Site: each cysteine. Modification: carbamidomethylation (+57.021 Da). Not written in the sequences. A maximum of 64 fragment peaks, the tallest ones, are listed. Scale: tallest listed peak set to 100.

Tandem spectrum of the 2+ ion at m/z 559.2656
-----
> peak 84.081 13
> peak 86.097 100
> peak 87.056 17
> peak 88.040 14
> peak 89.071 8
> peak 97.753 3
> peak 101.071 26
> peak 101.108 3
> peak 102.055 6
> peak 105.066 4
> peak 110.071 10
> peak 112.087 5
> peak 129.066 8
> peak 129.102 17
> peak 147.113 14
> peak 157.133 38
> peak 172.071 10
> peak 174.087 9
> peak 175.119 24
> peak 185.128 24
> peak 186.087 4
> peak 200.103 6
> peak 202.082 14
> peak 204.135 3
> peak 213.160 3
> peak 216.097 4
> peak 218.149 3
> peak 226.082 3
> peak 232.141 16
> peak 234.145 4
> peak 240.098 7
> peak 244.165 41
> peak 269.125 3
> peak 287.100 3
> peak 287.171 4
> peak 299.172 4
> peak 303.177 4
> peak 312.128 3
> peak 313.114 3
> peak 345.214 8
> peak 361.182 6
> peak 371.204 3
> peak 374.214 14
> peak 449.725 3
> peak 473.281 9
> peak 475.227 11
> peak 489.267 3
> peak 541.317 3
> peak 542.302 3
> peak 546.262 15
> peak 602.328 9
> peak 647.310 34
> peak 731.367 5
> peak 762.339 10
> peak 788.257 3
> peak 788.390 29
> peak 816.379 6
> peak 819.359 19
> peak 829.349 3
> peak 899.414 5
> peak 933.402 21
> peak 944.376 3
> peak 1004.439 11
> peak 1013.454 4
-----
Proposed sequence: LANGDTANEGR 0.99
Modified residues: none
Molecular formula: C43H72N16O19
Protein match: Galectin-3-binding protein (CANT1, A0A8C0RWJ2)
Location: 403-413
Observed mass: 1116.517 Da
Labelled peaks:
- y1, 175.119
- y2, 232.141
- y3, 361.182
- y4, 475.227
- y5, 546.262
- y6, 647.310
- y7, 762.339
- y8, 819.359
- y9, 933.402
- y10, 1004.439
- b2, 185.128
- b3, 299.172
- a2, 157.133
- int. NG, 172.071
- int. AN, 186.087
- int. NGD, 287.100
- immonium L/I, 86.097
- immonium N, 87.056
- immonium D, 88.040
- immonium E, 102.055
- immonium R-NH3, 112.087

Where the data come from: Biological source: Canis lupus familiaris. Conditions of this sample: material: secretome (conditioned medium) of adipose-derived mesenchymal stem cells; medium: DMEM low glucose. The proteins had been digested by trypsin. Spectrometer: Q Exactive Plus.